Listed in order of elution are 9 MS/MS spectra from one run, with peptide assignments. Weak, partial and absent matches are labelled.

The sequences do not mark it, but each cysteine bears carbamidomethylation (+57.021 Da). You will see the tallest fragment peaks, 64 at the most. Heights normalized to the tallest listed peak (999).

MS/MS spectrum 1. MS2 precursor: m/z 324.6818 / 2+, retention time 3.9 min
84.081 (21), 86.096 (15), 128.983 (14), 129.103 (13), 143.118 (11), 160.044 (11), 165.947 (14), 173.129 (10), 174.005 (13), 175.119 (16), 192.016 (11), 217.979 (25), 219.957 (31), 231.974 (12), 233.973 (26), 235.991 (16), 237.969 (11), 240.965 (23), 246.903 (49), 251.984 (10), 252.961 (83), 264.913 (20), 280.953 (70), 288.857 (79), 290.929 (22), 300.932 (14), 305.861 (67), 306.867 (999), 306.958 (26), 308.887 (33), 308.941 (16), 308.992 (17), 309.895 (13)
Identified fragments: -
Candidates: unknown

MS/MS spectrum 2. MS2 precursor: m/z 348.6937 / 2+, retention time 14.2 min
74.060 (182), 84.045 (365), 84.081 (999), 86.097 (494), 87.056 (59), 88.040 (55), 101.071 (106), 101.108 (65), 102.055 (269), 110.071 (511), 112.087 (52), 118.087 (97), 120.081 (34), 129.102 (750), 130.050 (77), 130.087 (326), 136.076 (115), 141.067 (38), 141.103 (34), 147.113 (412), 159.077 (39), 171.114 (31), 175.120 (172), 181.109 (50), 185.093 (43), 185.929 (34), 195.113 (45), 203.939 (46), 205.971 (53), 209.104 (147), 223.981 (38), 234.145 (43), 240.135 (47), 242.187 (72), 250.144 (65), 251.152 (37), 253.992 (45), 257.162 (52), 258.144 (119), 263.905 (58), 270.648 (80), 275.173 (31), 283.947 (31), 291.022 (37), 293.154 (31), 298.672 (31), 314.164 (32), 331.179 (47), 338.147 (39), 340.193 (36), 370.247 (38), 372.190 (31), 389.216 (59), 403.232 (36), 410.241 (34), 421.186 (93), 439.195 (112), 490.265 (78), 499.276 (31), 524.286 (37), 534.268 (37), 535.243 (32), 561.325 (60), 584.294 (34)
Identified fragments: -
Candidates: unidentified

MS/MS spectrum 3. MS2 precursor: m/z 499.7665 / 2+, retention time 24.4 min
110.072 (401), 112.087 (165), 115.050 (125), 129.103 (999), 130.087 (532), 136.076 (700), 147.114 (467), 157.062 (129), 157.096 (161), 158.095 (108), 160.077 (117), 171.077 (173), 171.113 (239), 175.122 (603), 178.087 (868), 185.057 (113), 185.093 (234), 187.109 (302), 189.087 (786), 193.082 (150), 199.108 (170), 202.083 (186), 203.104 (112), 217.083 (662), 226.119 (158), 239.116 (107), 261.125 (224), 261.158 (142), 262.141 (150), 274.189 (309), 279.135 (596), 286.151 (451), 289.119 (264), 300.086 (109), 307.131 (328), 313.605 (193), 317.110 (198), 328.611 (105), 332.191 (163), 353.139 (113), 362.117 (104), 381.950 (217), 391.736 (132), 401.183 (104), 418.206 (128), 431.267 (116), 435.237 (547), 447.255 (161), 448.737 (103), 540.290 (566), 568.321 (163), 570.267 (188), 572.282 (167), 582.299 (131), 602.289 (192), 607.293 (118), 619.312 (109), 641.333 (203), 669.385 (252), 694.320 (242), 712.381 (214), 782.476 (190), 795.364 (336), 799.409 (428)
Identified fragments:
147.114	y1
261.158	y2
332.191	y3
431.267	y4
568.321	y5
391.736	y7²⁺
217.083	b2
129.103	y1-H2O
130.087	y1-NH3
418.206	b8-NH3²⁺
189.087	a2
110.072	immonium H
Candidates:
* SELTHVANK (good, 85%)

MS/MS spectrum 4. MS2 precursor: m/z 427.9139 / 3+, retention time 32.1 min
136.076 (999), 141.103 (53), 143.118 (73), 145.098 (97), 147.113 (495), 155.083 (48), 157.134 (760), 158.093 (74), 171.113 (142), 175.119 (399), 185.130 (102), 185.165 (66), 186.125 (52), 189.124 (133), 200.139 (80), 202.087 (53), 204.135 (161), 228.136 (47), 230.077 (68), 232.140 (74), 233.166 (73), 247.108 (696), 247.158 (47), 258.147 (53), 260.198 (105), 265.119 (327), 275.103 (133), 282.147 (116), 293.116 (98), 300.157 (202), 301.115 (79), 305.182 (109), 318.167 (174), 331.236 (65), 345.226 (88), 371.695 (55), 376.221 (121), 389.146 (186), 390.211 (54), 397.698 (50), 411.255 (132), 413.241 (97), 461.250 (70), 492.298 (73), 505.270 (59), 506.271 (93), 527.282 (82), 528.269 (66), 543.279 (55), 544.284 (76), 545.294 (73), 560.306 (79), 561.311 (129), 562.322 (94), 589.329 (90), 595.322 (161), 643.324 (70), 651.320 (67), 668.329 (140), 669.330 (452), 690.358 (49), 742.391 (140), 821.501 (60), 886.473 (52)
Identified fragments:
175.119	y1
390.211	y3
461.250	y4
690.358	y7
886.473	y9
171.113	b2
247.158	b5²⁺
821.501	b9
411.255	b9²⁺
158.093	y1-NH3
143.118	a2
Candidates:
* IGPKPVTGAAQSR (fair, 65%)

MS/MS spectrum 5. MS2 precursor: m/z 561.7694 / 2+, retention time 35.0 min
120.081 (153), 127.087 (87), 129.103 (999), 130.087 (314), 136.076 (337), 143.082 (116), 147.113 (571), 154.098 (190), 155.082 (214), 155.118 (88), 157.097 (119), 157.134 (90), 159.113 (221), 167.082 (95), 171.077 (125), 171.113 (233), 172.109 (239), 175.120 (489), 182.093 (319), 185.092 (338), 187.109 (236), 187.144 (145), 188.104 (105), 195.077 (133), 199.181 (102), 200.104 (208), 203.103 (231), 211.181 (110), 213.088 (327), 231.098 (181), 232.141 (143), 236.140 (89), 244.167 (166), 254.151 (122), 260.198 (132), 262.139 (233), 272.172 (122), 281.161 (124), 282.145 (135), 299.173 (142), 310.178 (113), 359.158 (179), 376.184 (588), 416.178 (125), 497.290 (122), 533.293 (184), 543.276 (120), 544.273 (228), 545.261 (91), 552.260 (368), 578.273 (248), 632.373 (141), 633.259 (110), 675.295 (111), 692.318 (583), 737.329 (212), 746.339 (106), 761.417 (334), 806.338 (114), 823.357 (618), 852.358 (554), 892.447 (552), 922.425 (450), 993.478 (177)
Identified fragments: -
Candidates: not identified

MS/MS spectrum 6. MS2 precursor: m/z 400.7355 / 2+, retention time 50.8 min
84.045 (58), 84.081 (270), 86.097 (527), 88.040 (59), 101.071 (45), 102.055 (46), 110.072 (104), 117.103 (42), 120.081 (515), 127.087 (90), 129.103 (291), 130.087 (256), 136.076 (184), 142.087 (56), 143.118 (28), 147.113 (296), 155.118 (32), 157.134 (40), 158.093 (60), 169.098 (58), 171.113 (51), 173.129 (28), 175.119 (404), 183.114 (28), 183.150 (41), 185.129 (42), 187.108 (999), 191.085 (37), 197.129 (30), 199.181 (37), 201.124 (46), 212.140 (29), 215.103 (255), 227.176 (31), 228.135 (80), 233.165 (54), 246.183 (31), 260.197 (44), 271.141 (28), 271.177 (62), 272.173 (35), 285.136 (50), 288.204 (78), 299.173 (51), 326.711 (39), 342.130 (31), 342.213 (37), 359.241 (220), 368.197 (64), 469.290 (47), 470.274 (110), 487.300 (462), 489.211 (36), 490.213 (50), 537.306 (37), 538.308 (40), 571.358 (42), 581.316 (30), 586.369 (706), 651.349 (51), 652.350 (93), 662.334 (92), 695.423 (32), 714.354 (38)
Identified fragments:
175.119	y1
288.204	y2
359.241	y3
487.300	y4
586.369	y5
215.103	b2
158.093	y1-NH3
271.177	y2-NH3
342.213	y3-NH3
469.290	y4-H2O
470.274	y4-NH3
88.040	a1
187.108	a2
157.134	internal AL-CO
185.129	internal AL
228.135	internal VQ
299.173	internal VQA
84.045	immonium Q-NH3
86.097	immonium L/I
101.071	immonium Q
Candidates:
* DVVQALR (good, 90%)

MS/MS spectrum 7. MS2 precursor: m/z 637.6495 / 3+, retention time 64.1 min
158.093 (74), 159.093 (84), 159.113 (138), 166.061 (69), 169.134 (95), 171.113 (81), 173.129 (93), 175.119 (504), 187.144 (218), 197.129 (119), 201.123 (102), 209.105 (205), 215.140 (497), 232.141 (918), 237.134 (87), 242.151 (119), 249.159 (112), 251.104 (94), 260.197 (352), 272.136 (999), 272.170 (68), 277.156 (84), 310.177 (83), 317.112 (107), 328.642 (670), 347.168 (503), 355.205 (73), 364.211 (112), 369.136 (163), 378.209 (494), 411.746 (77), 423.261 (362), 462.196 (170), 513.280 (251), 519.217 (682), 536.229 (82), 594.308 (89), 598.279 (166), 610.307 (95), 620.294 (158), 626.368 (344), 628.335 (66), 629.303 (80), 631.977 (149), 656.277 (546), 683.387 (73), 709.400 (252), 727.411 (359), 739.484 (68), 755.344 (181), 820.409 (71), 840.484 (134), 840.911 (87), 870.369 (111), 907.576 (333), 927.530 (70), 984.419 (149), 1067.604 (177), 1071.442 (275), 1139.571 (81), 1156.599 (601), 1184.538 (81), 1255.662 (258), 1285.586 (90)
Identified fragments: -
Candidates: unidentified

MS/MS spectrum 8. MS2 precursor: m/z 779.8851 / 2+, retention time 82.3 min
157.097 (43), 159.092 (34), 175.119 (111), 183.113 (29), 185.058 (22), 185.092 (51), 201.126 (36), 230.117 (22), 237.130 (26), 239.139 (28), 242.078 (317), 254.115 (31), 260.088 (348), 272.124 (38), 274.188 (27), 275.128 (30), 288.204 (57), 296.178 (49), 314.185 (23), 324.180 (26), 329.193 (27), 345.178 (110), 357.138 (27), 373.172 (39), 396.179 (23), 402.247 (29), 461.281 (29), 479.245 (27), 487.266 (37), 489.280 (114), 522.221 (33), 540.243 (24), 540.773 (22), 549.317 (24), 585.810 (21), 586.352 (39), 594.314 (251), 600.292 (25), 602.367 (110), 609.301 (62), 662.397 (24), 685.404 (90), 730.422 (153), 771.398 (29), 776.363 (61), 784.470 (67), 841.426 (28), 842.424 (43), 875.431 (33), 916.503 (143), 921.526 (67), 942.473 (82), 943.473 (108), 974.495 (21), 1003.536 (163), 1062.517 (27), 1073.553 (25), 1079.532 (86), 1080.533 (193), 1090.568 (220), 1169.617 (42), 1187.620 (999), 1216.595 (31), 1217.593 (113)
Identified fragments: -
Candidates: unidentified

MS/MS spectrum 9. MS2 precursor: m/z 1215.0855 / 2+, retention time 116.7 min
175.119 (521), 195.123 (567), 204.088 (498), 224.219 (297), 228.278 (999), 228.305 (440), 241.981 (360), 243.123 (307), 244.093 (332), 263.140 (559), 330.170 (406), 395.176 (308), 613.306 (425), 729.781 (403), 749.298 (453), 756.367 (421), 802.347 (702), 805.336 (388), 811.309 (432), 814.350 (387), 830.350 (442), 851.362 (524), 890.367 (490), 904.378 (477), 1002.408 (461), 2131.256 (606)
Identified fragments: -
Candidates: none found

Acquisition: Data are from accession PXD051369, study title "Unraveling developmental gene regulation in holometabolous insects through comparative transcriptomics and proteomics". The sample analysed here came from Bombyx mori. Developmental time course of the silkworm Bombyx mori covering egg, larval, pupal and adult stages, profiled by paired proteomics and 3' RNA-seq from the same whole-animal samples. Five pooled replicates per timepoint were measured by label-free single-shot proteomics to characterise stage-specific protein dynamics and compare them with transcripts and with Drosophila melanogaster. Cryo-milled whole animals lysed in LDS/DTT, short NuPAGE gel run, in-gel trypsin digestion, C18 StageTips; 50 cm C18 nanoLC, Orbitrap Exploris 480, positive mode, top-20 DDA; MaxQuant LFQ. The sample: material: whole animal; time: pupa, day 3 post-pupation; stage: pupa. Digestion was done with trypsin. Precursors were fragmented using HCD; instrument: Orbitrap Exploris 480.